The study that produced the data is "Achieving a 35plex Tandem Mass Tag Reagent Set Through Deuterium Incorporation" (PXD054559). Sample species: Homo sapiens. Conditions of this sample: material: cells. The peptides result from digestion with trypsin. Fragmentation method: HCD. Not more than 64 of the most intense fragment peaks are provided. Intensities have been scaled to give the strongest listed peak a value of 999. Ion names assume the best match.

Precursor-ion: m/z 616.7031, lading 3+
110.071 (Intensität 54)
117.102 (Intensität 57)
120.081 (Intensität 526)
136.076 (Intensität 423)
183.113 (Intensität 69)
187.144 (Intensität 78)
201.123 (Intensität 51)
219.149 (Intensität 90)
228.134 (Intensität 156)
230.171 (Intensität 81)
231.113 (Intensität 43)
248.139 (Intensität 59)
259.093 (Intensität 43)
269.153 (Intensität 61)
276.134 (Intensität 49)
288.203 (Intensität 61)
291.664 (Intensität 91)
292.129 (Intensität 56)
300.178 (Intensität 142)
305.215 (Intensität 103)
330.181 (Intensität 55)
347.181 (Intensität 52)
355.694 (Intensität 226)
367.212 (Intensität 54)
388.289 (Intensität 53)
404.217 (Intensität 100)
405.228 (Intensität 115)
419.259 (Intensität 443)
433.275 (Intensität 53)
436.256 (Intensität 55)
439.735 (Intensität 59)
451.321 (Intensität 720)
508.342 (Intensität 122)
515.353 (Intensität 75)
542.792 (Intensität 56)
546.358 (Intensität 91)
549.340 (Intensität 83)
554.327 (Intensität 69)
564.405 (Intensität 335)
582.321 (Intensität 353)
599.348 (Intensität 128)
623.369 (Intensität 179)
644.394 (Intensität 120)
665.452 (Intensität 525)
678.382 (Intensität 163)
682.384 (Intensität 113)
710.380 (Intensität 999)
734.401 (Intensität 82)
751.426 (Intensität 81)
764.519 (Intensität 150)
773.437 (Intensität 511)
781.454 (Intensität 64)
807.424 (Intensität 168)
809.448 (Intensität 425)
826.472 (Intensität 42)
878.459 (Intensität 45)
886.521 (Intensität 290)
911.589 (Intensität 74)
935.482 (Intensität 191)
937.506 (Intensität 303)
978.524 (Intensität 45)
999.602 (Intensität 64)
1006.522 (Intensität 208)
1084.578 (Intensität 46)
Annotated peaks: 451.321 y1, 564.405 y2, 665.452 y3, 764.519 y4, 911.589 y5, 419.259 b1, 582.321 b2, 710.380 b3, 809.448 b4, 937.506 b5, 1084.578 b6, 554.327 a2, 682.384 a3, 781.454 a4, 183.113 internal-VT-H2O, 201.123 internal-VT, 228.134 internal-QV, 248.139 internal-QF-CO, 276.134 internal-QF, 292.129 internal-YQ, 120.081 imm F, 136.076 imm Y, 305.215 cleaved tag
Proposed peptide: [TMTpro]-NYQVQFVTLK[TMTpro] [99%]
Mods: a TMTpro tag on the N-terminus and a TMTpro tag on K10
Elemental formula: C74[13C]14H140N16[15N]4O22
Calculated monoisotopic mass: 1847.0802 Da
Error: +3.9 ppm
Share of listed intensity explained: 58%
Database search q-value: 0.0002
From protein: General transcription factor 3C polypeptide 4 (GTF3C4, Q9UKN8)
Protein positions: 507-516
Organism: Homo sapiens
Observed mass: 1847.087 Da
Residues the ladder does not order: none